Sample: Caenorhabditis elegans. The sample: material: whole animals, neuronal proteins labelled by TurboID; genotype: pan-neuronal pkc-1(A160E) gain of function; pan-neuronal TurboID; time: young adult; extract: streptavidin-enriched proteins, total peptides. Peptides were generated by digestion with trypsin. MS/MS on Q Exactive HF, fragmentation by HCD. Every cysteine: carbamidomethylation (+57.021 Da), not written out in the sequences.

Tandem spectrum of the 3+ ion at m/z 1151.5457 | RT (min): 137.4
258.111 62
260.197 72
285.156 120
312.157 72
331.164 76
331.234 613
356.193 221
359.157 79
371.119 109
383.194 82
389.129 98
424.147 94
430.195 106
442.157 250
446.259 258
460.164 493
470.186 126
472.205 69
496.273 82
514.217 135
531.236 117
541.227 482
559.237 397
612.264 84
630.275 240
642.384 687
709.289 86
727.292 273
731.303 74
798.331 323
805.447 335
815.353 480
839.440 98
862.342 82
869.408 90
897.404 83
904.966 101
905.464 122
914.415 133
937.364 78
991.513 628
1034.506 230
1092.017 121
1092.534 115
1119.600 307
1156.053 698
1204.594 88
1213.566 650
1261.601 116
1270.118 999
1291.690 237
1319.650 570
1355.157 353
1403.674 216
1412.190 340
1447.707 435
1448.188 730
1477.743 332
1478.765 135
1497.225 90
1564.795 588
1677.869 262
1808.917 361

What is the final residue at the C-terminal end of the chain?
Lysine, written K.

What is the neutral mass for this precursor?
The m/z less the proton mass (1.00728), all multiplied by 3, is 3451.615 Da.

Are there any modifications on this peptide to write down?
No.

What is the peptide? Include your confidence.
AEGSDVANAVLDGADCVMLSGETAKGEYPVDALK, probability 0.99

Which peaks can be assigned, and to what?
258.111 b3; 260.197 y2; 285.156 internal VAN; 312.157 internal PVD; 331.234 y3; 356.193 internal VANA; 359.157 internal GSDV; 383.194 internal PVDA; 389.129 internal EGSD; 442.157 b5-H2O; 446.259 y4; 460.164 b5; 541.227 b6-H2O; 559.237 b6; 612.264 b7-H2O; 630.275 b7; 642.384 y6; 727.292 b8-NH3; 798.331 b9-NH3; 805.447 y7; 815.353 b9; 839.440 y16(2+); 897.404 b10-NH3; 904.966 y17(2+); 905.464 y17(2+)+i; 914.415 b10; 991.513 y9; 1034.506 y19(2+); 1092.017 y20(2+); 1119.600 y10; 1156.053 y22(2+); 1213.566 y23(2+); 1261.601 y24-NH3(2+); 1270.118 y24(2+); 1291.690 y12; 1319.650 y25(2+); 1355.157 y26(2+); 1403.674 y27-NH3(2+); 1412.190 y27(2+); 1447.707 y28(2+); 1477.743 y14; 1497.225 y29(2+); 1564.795 y15; 1677.869 y16; 1808.917 y17

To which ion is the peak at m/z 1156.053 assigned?
At m/z 1156.053 the ion is y22(2+), which denotes the last 22 residues (GADCVMLSGETAKGEYPVDALK), charge 2+.

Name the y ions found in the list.
y2, y3, y4, y6, y7, y9, y10, y12, y14, y15, y16, y17, y19, y20, y22, y23, y24, y25, y26, y27, y28 and y29.